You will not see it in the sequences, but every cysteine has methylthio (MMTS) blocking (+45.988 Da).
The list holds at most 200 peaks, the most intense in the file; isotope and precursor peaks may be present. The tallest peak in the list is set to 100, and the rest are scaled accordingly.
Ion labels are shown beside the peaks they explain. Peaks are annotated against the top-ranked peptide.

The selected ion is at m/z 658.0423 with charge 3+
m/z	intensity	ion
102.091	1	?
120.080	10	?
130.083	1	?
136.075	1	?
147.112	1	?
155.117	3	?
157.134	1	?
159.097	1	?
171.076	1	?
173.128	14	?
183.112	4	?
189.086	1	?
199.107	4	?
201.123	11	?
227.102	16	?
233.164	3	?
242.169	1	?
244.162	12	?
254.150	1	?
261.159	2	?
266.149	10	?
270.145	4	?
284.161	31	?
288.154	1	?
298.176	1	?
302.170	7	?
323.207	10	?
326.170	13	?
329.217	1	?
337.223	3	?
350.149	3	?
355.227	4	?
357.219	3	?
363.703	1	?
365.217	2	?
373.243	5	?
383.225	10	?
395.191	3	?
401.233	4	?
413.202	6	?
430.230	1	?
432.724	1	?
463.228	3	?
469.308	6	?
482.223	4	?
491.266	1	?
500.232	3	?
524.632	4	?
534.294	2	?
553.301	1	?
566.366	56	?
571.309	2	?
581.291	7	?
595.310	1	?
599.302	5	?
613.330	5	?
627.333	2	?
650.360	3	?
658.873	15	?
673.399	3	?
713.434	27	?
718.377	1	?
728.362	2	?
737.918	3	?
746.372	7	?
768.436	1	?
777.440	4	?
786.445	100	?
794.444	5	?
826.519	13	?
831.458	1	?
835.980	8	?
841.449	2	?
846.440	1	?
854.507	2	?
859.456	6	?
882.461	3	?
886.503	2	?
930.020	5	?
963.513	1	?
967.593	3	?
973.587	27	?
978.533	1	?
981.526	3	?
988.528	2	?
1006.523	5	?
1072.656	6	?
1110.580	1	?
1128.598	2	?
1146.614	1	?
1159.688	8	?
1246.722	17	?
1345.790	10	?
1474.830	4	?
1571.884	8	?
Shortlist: none found
Measured neutral mass: 1971.105 Da

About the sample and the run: The digest was prepared with trypsin. The mass spectrometer used for acquisition was LTQ Orbitrap Elite.